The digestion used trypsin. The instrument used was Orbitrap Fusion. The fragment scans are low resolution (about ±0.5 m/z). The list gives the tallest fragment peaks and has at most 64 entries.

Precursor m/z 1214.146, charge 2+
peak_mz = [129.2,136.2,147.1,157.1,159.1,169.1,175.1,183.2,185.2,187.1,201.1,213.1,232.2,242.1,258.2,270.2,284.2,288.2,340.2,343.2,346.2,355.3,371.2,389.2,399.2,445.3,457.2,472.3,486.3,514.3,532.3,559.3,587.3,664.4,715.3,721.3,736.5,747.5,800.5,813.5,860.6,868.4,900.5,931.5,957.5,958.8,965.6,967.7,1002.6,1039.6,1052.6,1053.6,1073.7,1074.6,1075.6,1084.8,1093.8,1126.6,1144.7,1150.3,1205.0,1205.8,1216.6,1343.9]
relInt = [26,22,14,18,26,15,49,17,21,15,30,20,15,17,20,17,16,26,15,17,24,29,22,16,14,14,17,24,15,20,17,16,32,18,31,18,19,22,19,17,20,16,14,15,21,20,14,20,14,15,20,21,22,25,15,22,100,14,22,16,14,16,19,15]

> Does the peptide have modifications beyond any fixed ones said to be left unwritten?
None to report.

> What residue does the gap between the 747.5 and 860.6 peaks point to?
The gap comes to 113.1. The residue that fits is leucine or isoleucine (L/I), residue mass 113.1.

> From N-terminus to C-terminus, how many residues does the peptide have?
26 residues long.

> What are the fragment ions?
175.1 is y1, 288.2 is y2, 389.2 is y3, 559.3 is y5, 747.5 is y7, 860.6 is y8, 931.5 is y9, 1002.6 is y10, 1073.7 is y11, 1144.7 is y12, 1343.9 is y14, 736.5 is y16++, 1093.8 is y23++, 1150.3 is y24++, 129.2 is b2, 242.1 is b3, 157.1 is y1-H2O, 270.2 is y2-H2O, 800.5 is y17++ or a9

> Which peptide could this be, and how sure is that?
AGLPGSTEDKGAQAAAAALSTAVTLR
Assignment confidence: very high
Other candidates: n/a